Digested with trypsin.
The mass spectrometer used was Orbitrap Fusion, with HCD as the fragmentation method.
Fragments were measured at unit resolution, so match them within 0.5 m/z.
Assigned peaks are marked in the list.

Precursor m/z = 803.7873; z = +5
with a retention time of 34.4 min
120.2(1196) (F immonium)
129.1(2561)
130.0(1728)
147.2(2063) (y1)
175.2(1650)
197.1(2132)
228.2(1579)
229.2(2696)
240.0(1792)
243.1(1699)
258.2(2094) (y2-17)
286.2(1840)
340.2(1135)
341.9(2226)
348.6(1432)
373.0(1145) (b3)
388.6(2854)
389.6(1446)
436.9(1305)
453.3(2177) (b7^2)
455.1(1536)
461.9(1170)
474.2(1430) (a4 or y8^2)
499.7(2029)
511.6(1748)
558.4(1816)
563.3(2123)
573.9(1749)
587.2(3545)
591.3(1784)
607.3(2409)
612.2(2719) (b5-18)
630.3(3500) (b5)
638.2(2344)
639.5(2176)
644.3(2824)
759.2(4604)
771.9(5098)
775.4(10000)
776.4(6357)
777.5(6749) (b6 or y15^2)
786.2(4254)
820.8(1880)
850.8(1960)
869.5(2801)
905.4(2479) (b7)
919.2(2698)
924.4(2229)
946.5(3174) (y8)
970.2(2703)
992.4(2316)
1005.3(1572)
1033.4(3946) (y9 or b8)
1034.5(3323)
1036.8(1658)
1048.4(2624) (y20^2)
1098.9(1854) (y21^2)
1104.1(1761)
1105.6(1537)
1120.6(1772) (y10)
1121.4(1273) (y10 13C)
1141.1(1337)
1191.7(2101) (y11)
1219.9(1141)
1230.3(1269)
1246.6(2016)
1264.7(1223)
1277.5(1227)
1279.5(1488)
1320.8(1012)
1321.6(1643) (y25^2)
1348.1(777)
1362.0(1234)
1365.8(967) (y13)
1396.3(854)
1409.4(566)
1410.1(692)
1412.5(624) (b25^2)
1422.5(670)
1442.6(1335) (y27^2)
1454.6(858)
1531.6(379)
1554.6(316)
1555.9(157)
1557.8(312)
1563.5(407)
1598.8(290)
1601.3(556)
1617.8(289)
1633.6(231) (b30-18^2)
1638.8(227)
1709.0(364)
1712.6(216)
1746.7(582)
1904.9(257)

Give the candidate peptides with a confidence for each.
ESREQFQQVELDSNQTRPSTTTSSSASSTNIDDLKK
Estimated confidence: confident, 99%
Not ruled out: none found

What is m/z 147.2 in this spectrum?
The peak at m/z 147.2 comes from y1, that is, the last residue (K), charge 1+.

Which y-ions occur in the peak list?
y1, y8, y10, y11, y13, y20, y21, y25 and y27.

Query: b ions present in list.
b3, b5, b7 and b25.